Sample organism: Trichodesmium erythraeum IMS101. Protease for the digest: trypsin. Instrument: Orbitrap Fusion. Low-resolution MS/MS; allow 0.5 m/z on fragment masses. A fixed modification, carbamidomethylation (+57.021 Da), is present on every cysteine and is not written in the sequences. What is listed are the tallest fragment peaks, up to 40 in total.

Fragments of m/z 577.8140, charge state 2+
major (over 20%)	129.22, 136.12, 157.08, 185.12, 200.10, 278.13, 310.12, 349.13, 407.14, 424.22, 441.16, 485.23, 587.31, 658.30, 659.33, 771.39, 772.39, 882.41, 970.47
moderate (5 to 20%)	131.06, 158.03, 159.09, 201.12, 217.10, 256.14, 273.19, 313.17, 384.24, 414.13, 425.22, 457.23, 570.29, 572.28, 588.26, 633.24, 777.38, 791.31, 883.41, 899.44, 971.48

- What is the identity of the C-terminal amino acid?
  K (lysine).

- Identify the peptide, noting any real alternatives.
  - ALAQIAYNYK 0.99

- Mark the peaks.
  136.12 (immonium Y), 157.08 (a2), 185.12 (b2), 256.14 (b3), 310.12 (y2), 384.24 (b4), 407.14 (y3-NH3), 424.22 (y3), 425.22 (y3 13C), 570.29 (y4-NH3), 587.31 (y4), 588.26 (y4 13C), 658.30 (y5), 659.33 (y5 13C), 771.39 (y6), 772.39 (y6 13C), 882.41 (y7-NH3), 883.41 (y7-NH3 13C), 899.44 (y7), 970.47 (y8), 971.48 (y8 13C)

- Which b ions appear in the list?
  b2, b3 and b4.

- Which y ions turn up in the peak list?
  y2, y3, y4, y5, y6, y7 and y8.

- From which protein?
  PBS lyase HEAT-like repeat (Tery_0995, Q117F1), residues 86 to 95.

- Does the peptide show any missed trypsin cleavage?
  It has none.